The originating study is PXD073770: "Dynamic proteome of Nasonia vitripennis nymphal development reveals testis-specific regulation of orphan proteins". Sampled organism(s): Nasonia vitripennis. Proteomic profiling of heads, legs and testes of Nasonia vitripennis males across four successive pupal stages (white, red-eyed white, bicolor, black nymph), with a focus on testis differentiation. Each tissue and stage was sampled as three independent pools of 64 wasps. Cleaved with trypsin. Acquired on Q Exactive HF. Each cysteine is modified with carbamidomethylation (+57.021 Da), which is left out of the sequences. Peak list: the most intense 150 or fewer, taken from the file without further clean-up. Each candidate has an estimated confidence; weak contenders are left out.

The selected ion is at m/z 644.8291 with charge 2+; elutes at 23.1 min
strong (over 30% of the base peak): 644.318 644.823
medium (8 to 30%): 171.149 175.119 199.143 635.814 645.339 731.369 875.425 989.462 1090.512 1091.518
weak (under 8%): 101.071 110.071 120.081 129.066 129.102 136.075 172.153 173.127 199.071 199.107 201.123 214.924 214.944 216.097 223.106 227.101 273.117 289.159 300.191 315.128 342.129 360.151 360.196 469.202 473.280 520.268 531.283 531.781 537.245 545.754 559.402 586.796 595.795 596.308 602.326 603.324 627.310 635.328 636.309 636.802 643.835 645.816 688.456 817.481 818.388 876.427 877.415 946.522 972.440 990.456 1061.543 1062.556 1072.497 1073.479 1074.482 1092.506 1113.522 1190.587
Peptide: VVTNGSEEIANR
Conf.: almost certain
Mods: none
Elemental formula: C52H89N17O21
Theoretical neutral mass: 1287.6419 Da
Mass error: +1.4 ppm
Matched intensity: 56%
Precursor neutral mass: 1287.644 Da
Fragment ions: y1 at 175.119, y2 at 289.159, y3 at 360.196, y4 at 473.280, y5 at 602.326, y6 at 731.369, y7 at 818.388, y8 at 875.425, y9 at 989.462, y10 at 1090.512, y10^2 at 545.754, b2 at 199.143, b3 at 300.191, y9-NH3 at 972.440, y10-H2O at 1072.497, y10-NH3 at 1073.479, y10-NH3^2 at 537.245, a2 at 171.149, parent-H2O^2 at 635.814, parent^2 at 644.823, internal VT-CO at 173.127, internal VT at 201.123, internal TN at 216.097, internal TNG at 273.117, internal TNGS at 360.151, a2 isotope at 172.153, y5 isotope at 603.324, y8 isotope at 876.427, y9 isotope at 990.456, y10-NH3 isotope at 1074.482, y10 isotope at 1091.518